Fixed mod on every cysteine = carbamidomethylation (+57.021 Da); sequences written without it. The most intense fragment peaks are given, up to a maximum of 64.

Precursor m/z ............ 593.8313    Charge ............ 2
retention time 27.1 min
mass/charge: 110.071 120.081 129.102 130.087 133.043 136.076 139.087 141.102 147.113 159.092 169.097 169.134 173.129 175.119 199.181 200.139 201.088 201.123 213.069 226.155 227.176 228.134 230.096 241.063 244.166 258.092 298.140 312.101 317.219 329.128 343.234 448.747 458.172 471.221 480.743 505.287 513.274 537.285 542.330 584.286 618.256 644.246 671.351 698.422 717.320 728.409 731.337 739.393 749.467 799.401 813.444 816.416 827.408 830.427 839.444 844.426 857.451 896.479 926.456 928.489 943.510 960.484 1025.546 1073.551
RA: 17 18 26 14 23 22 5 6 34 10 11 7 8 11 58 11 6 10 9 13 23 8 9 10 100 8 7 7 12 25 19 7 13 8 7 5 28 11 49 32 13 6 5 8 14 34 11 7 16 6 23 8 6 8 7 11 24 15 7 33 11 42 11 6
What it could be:
  LLM[+15.9949]DQNIVPK, 0.99
Modified residues: oxidation on M3
Theoretical neutral mass: 1185.6427 Da
Mass error: +4.5 ppm
Bonds covered: 8 of 9
Neutral mass: 1185.648 Da
Peak identities: 129.10 [y1-H2O+], 130.09 [y1-NH3+], 147.11 [y1+], 199.18 [a2+], 226.16 [y2-H2O+], 227.18 [b2+], 244.17 [y2+], 343.23 [y3+], 448.75 [y8-CH4SO++], 471.22 [b4-H2O+], 480.74 [y8++], 505.29 [y9-CH4SO++], 537.29 [y9++], 698.42 [y6+], 731.34 [b6+], 813.44 [y7+], 827.41 [b7-NH3+], 844.43 [b7+], 896.48 [y8-CH4SO+], 926.46 [b8-NH3+], 960.48 [y8+], 1073.55 [y9+]
Looks chimeric with: CPAEWPQGLK (2+), giving 258.09 [b2+], 317.22 [y3+], 329.13 [b3+], 458.17 [b4+], 542.33 [y5+], 644.25 [b5+], 728.41 [y6+], 857.45 [y7+], 928.49 [y8+], 1025.55 [y9+]

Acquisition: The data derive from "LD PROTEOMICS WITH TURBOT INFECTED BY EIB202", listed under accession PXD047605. The sample was obtained from Scophthalmus maximus. Cleavage enzyme: trypsin. Fragmentation was carried out by HCD, with Q Exactive HF as the instrument.